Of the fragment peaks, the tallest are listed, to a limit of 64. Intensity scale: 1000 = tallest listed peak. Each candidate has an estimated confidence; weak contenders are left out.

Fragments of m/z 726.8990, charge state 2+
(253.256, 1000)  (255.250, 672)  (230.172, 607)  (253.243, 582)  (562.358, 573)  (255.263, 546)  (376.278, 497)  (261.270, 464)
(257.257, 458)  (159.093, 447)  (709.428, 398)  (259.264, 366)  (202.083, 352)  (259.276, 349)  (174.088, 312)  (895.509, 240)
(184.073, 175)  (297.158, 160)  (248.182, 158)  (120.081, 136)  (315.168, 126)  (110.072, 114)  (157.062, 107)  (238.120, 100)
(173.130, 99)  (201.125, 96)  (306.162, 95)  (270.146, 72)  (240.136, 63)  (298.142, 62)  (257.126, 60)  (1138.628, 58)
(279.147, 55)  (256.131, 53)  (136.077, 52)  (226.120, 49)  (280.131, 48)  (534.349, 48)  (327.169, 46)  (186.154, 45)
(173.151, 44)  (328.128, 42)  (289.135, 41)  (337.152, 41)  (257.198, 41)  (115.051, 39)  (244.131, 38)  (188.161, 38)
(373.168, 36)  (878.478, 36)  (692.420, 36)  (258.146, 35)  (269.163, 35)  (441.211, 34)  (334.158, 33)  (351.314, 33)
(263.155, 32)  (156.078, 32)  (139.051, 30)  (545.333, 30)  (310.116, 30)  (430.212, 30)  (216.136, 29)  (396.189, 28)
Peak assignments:
- y1, 376.28
- y2, 562.36
- y3, 709.43
- y4, 895.51
- y7, 1138.63
- b2, 202.08
- b3, 315.17
- y2-17, 545.33
- y4-17, 878.48
- b2-18, 184.07
- b3-18, 297.16
- b3-17, 298.14
- b5-18, 441.21
- a2, 174.09
- internal-SGV-18, 226.12
- internal-ISG-18, 240.14
- internal-SGV, 244.13
- internal-ISG, 258.15
- internal-SGVW, 430.21
- imm F, 120.08
- imm W, 159.09
- cleaved tag, 230.17
ID: NSISGVWFWK[TMT6plex] (confidence 0.99)
Elemental formula: C68[13C]4H102N15[15N]O16; Calculated monoisotopic mass: 1451.7764 Da; Precursor error: +4.8 ppm; Explained intensity: 41%; Source protein: Elongation factor 1-gamma (MGAL_10B038562, A0A8B6FH66)

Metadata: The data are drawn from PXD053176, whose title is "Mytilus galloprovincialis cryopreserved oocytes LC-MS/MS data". Sample origin: Mytilus galloprovincialis. Conditions of this sample: material: oocytes; multiplexed conditions: seawater control, DMSO 1.5 M, ethylene glycol 1.5 M, each cryoprotectant with flash freezing or monitored slow freezing; fraction: 8. The peptides result from digestion with trypsin. Instrument for these spectra: LTQ Orbitrap Elite.